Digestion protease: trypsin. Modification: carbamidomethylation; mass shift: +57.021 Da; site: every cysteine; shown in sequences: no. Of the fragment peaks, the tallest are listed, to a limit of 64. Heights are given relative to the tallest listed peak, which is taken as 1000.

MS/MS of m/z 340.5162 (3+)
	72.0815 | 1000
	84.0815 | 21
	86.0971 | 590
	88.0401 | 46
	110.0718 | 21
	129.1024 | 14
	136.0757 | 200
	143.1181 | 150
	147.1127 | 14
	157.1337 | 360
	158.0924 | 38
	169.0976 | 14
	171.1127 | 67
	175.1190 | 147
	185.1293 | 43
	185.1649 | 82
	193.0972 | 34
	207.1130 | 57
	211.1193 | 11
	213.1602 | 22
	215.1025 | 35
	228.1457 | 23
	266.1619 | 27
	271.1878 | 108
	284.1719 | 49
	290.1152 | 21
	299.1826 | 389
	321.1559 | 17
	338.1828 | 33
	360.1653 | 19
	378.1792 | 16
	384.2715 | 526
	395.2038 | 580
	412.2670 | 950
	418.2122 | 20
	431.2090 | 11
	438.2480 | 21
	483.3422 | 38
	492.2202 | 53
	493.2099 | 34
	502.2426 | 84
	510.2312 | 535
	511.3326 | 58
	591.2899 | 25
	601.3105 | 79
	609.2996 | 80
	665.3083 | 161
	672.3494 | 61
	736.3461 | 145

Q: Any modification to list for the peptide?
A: Yes (oxidation on M7).

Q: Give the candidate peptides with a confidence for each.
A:
#1 ALVAYAM[Oxidation]HK [high]

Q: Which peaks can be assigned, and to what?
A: 72.0815 -> imm V, 84.0815 -> imm K-NH3, 86.0971 -> imm L/I, 110.0718 -> imm H, 129.1024 -> y1-H2O, 136.0757 -> imm Y, 147.1127 -> y1, 157.1337 -> a2, 185.1293 -> b2, 266.1619 -> y2-H2O, 284.1719 -> y2, 360.1653 -> y6-NH3^2+, 418.2122 -> y7^2+, 431.2090 -> y3, 438.2480 -> y4-CH4SO, 502.2426 -> y4, 601.3105 -> y5-CH4SO, 665.3083 -> y5, 672.3494 -> y6-CH4SO, 736.3461 -> y6
Looks chimeric with: RAAIVDGYR, 3+, precursor 340.86. Ions: 175.1190 -> y1, 228.1457 -> b2, 299.1826 -> b3, 338.1828 -> y2, 395.2038 -> y3, 412.2670 -> b4, 510.2312 -> y4, 511.3326 -> b5, 609.2996 -> y5